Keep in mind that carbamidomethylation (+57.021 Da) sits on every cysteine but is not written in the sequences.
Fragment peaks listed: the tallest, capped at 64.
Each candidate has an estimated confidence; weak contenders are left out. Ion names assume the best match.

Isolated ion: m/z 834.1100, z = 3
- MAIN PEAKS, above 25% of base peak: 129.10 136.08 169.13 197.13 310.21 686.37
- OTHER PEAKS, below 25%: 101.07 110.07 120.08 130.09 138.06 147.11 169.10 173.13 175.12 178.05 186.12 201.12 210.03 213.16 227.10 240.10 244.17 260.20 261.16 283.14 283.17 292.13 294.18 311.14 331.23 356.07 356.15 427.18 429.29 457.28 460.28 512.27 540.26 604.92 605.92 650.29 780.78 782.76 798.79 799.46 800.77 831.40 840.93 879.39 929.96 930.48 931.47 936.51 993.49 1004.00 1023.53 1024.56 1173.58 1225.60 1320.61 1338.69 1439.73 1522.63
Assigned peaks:
147.11,y1 +K
260.20,y2 +L
331.23,y3 +A
460.28,y4 +E
686.37,y6 +PE
799.46,y7 +L
936.51,y8 +H
1023.53,y9 +S
512.27,y9²⁺
1225.60,y11 +SD
1338.69,y12 +L
1439.73,y13 +T
929.96,y16²⁺ +YQQ
186.12,b2 +GK
283.17,b3 +P
129.10,y1-H2O
130.09,y1-NH3
169.10,b2-NH3
310.21,internal-PVI
356.15,internal-PEE
427.18,internal-PEEA
457.28,internal-PVIF
101.07,immonium Q
110.07,immonium H
120.08,immonium F
136.08,immonium Y
Ranked matches:
#1 GKPVIFYQQTLSDSHLPEEALK (0.99)
Mods: none | Chemical formula: C114H178N28O35 | Monoisotopic mass: 2499.3009 Da | Bonds covered: 14 of 21 | Species: Homo sapiens | Precursor neutral mass: 2499.308 Da | Order not shown by the fragments: G1-K2, V4-F6, Y7-Q9, S12-D13, P17-E18

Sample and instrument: Source species: Homo sapiens. Sample details: material: ejaculated spermatozoa. The protease used was trypsin. Fragmented by HCD.